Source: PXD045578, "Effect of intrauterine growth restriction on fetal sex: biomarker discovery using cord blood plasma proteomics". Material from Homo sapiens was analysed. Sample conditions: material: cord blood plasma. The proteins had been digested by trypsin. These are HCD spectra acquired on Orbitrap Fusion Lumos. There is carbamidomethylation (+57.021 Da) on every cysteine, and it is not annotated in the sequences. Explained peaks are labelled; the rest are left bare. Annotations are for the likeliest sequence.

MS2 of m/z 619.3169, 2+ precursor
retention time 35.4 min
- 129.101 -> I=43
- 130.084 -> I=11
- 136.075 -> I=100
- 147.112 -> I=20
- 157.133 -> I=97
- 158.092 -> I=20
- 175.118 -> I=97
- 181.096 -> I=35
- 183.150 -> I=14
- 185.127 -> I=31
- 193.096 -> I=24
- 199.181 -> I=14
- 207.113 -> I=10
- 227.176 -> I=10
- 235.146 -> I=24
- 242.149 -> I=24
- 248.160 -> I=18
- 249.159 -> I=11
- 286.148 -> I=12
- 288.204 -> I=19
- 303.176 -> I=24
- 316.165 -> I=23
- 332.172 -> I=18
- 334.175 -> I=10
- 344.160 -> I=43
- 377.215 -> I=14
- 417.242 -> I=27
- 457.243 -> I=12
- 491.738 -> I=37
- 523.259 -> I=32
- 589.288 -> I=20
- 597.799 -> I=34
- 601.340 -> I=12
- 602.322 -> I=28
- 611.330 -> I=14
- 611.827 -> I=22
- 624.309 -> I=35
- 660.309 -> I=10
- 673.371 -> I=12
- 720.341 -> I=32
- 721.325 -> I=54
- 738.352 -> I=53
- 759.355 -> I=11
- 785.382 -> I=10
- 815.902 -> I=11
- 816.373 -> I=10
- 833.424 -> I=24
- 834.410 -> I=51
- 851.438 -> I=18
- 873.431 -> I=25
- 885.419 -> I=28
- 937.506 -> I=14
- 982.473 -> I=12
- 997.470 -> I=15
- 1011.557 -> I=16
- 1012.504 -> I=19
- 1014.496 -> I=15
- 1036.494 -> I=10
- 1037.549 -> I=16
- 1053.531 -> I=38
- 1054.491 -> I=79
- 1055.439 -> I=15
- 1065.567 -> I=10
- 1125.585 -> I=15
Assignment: none found
Observed mass: 1236.619 Da